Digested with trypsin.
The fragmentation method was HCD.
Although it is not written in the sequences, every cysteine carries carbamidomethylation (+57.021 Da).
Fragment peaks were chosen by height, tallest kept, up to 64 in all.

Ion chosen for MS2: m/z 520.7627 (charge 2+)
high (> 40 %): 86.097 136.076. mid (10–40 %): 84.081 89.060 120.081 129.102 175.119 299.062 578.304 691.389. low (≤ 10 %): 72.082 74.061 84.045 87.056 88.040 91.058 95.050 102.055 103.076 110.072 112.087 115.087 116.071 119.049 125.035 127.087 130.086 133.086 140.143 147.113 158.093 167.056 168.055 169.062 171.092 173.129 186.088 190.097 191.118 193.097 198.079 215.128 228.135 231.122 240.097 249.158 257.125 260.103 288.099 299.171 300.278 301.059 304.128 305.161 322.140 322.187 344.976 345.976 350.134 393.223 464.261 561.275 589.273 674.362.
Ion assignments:
y1 +R: 175.119
y2 +F: 322.187
y3 +A: 393.223
y4 +A: 464.261
y5 +N: 578.304
y6 +I: 691.389
b3 +[Formyl]-TGY: 350.134
y1-NH3: 158.093
y2-NH3: 305.161
y5-NH3: 561.275
y6-NH3: 674.362
b2-H2O: 169.062
a1: 102.055
a3: 322.140
NA internal: 186.088
IN internal: 228.135
NAA internal: 257.125
INA internal: 299.171
imm(T): 74.061
imm(L/I): 86.097
imm(N): 87.056
imm(R-NH3): 112.087
imm(F): 120.081
imm(Y): 136.076
Best candidate: [Formyl]-TGYINAAFR, high, 85%
PTMs: formylation on the N-terminus
Chemical formula: C47H69N13O14
Intensity explained: 63%
Backbone bonds with an ion: 6 of 8
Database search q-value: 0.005
Neutral mass: 1039.511 Da